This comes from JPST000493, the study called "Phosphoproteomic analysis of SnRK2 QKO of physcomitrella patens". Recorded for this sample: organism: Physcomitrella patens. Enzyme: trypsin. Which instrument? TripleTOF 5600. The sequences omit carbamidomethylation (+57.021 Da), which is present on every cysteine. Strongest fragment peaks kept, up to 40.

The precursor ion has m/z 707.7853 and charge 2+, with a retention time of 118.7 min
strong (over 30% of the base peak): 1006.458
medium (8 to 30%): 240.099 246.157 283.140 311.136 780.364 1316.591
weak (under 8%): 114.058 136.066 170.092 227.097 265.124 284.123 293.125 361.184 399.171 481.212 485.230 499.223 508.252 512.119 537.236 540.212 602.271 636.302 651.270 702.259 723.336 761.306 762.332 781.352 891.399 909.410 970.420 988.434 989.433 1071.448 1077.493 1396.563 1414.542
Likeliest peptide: [Acetyl]-AGS[Phospho]APEGSQFDAR [99%]
Error: -0.1 ppm; Matched intensity: 73%; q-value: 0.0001; Order taken from the database: G2-S3, A12-R13
Peaks accounted for:
* 240.099 = b3-H3PO4
* 246.157 = y2
* 284.123 = int PEG
* 311.136 = b4-H3PO4
* 361.184 = y3
* 508.252 = y4
* 537.236 = b6-H3PO4
* 602.271 = y12-H3PO4^2
* 636.302 = y5
* 651.270 = y12^2
* 723.336 = y6
* 780.364 = y7
* 891.399 = y8-H2O
* 909.410 = y8
* 988.434 = y9-H2O
* 989.433 = y9-NH3
* 1006.458 = y9
* 1071.448 = b11-H3PO4
* 1077.493 = y10